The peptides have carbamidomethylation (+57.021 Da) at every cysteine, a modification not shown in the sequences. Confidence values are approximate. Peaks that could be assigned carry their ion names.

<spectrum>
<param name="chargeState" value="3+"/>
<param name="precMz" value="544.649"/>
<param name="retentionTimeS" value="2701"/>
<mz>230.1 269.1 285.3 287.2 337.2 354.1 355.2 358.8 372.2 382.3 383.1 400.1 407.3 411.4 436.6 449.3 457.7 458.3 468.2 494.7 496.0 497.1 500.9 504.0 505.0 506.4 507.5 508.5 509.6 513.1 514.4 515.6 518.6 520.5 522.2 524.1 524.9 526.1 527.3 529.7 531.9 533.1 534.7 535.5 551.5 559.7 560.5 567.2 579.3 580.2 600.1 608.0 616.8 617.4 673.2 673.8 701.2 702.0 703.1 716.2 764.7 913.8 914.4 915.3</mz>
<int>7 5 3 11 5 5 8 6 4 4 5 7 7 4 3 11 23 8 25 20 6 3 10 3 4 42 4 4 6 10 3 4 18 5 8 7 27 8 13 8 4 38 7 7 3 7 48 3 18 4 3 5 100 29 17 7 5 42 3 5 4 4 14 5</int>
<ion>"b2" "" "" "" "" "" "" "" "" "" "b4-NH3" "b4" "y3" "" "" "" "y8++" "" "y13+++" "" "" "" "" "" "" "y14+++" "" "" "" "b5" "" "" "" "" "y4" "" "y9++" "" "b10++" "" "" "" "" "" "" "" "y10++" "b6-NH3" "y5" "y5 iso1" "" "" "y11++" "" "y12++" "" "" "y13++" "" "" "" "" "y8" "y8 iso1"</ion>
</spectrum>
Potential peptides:
1. DNGLLAK[+6.0201]PTHGDIIR[+6.0201] (99%)
Modified residues: a heavy SILAC label on K7 and a heavy SILAC label on R15; Elemental formula: C58[13C]12H118N22O22; Monoisotopic mass: 1630.9194 Da; Bonds covered: 10 of 14; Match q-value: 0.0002; Protein: Ornithine aminotransferase, mitochondrial (Oat, P29758); Protein positions: 399-413; Observed mass: 1630.925 Da

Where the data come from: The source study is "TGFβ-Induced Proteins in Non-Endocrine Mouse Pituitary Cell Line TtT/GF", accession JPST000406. organism=Mus musculus. Sample details: strain: TtT/GF; material: cultured cells; silac mix: vehicle (light) and SB431542 TGFβ receptor I inhibitor (heavy); fraction: fraction 15. Protease for the digest: trypsin. Mass spectrometer: LTQ Orbitrap. MS2 resolution: low (0.5 m/z tolerance).